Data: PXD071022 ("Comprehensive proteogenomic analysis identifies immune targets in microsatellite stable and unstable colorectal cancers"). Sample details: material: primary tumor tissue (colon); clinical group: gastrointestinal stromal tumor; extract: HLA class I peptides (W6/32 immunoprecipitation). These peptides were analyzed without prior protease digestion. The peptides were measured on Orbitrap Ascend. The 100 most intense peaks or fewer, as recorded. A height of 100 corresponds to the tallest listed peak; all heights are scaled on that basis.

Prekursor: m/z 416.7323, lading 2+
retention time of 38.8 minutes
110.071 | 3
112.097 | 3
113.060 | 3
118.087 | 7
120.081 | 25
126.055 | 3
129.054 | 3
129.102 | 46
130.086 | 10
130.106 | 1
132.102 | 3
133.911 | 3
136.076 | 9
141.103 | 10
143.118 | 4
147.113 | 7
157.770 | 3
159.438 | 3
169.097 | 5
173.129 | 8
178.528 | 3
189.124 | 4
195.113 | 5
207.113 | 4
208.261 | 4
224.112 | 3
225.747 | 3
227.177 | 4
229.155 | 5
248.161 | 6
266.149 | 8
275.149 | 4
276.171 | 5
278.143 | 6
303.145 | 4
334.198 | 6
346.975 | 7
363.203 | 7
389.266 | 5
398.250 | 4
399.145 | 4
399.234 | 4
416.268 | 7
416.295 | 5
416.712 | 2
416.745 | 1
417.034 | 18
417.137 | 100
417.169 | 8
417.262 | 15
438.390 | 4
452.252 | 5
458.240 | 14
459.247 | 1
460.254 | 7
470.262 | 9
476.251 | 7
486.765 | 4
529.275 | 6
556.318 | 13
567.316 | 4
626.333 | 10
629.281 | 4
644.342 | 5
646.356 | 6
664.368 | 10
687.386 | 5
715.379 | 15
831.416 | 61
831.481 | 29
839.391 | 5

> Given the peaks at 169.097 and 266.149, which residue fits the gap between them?
Measured gap 97.052 versus residue mass 97.053: a match to proline (P).

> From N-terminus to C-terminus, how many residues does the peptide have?
It contains 9 residues.

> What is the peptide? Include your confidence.
1. APPPPPSAV - very strong

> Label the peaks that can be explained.
y1 118.087
a2 141.103
b2 169.097
y2 189.124
b3 266.149
b4 363.203
y5-H2O 452.252
b5 460.254
y5 470.262
int. PPPPS 476.251
y6 567.316
b7-H2O 626.333
b7 644.342
y7-H2O 646.356
y7 664.368
a8 687.386
b8 715.379

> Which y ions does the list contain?
y1, y2, y5, y6 and y7.

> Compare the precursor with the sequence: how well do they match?
The calculated m/z is 416.7318, so the error is +1.2 ppm.

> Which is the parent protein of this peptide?
Calcium release-activated calcium channel protein 1 (ORAI1, Q96D31), residues 42 to 50.